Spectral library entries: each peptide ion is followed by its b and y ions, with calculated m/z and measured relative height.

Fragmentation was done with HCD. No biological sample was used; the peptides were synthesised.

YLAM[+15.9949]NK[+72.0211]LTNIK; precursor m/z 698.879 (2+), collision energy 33
```text
1) 147.11|52% "y1"
2) 260.20|25% "y2"
3) 277.15|91% "b2"
4) 348.19|33% "b3"
5) 374.24|33% "y3"
6) 451.77|2% "y7^2"
7) 475.29|88% "y4"
8) 495.23|6% "b4"
9) 525.29|19% "y8^2"
10) 560.81|15% "y9^2"
11) 588.37|68% "y5"
12) 609.27|9% "b5"
13) 617.35|8% "y10^2"
14) 788.49|30% "y6"
15) 809.39|12% "b6"
16) 902.53|97% "y7"
17) 922.47|3% "b7"
18) 1049.57|34% "y8"
19) 1120.60|100% "y9"
20) 1233.69|6% "y10"
```

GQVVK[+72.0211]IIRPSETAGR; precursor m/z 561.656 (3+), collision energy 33
```text
1) 175.12|5% "y1"
2) 186.09|50% "b2"
3) 232.14|1% "y2"
4) 285.16|14% "b3"
5) 303.18|2% "y3"
6) 359.18|1% "y7^2"
7) 384.22|1% "b4"
8) 404.23|5% "y4"
9) 437.23|11% "y8^2"
10) 493.77|16% "y9^2"
11) 533.27|1% "y5"
12) 550.31|33% "y10^2"
13) 584.34|1% "b5"
14) 620.30|1% "y6"
15) 650.37|74% "y11^2"
16) 690.90|2% "b12^2"
17) 697.42|1% "b6"
18) 699.91|100% "y12^2"
19) 717.35|18% "y7"
20) 749.44|99% "y13^2"
21) 754.93|1% "b14^2"
```

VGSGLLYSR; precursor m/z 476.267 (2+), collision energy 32
```text
1) 157.10|100% "b2"
2) 175.12|59% "y1"
3) 262.15|31% "y2"
4) 301.15|8% "b4"
5) 354.71|2% "y6^2"
6) 414.23|1% "b5"
7) 425.21|47% "y3"
8) 426.73|3% "y8^2"
9) 538.30|59% "y4"
10) 651.38|24% "y5"
11) 708.40|26% "y6"
12) 777.41|2% "b8"
13) 795.44|35% "y7"
14) 852.46|77% "y8"
```

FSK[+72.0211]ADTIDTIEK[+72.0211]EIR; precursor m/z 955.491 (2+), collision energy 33
```text
1) 175.12|24% "y1"
2) 288.20|21% "y2"
3) 417.25|12% "y3"
4) 418.21|7% "b7^2"
5) 435.22|23% "b3"
6) 506.26|12% "b4"
7) 617.36|19% "y4"
8) 621.29|5% "b5"
9) 746.40|24% "y5"
10) 859.49|16% "y6"
11) 960.54|46% "y7"
12) 1075.56|100% "y8"
13) 1188.65|53% "y9"
14) 1289.69|54% "y10"
15) 1404.72|77% "y11"
16) 1475.76|76% "y12"
17) 1675.87|7% "y13"
```

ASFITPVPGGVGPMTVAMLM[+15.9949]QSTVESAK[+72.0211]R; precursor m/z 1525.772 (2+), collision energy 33
```text
1) 175.12|60% "y1"
2) 306.14|94% "b3"
3) 375.24|31% "y2"
4) 520.28|75% "b5"
5) 533.30|100% "y4"
6) 617.33|17% "b6"
7) 662.35|68% "y5"
8) 716.40|22% "b7"
9) 761.42|37% "y6"
10) 862.46|43% "y7"
11) 949.49|61% "y8"
12) 1077.55|80% "y9"
13) 1168.08|83% "y22^2"
14) 1224.59|63% "y10"
15) 1337.67|36% "y11"
16) 1468.71|36% "y12"
17) 1539.75|80% "y13"
```

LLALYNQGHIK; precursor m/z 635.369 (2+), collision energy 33
```text
1) 147.11|55% "y1"
2) 227.18|73% "b2"
3) 260.20|7% "y2"
4) 298.21|52% "b3"
5) 397.26|6% "y3"
6) 430.22|11% "y7^2"
7) 454.28|19% "y4"
8) 486.77|9% "y8^2"
9) 522.29|8% "y9^2"
10) 582.34|9% "y5"
11) 696.38|38% "y6"
12) 859.44|89% "y7"
13) 972.53|37% "y8"
14) 1010.54|6% "b9"
15) 1043.56|100% "y9"
```

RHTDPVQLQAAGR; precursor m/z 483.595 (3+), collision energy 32
```text
1) 147.59|3% "b2^2"
2) 175.12|38% "y1"
3) 187.61|1% "y4^2"
4) 232.14|14% "y2"
5) 251.64|1% "y5^2"
6) 255.62|41% "b4^2"
7) 303.18|28% "y3"
8) 304.15|47% "b5^2"
9) 308.18|3% "y6^2"
10) 353.69|12% "b6^2"
11) 374.21|53% "y4"
12) 395.21|8% "b3"
13) 417.71|35% "b7^2"
14) 474.26|20% "b8^2"
15) 502.27|64% "y5"
16) 510.24|100% "b4"
17) 538.29|3% "b9^2"
18) 573.80|3% "b10^2"
19) 607.29|35% "b5"
20) 615.36|79% "y6"
21) 706.36|52% "b6"
22) 743.42|55% "y7"
23) 834.42|26% "b7"
24) 842.48|1% "y8"
25) 939.54|2% "y9"
26) 947.51|2% "b8"
```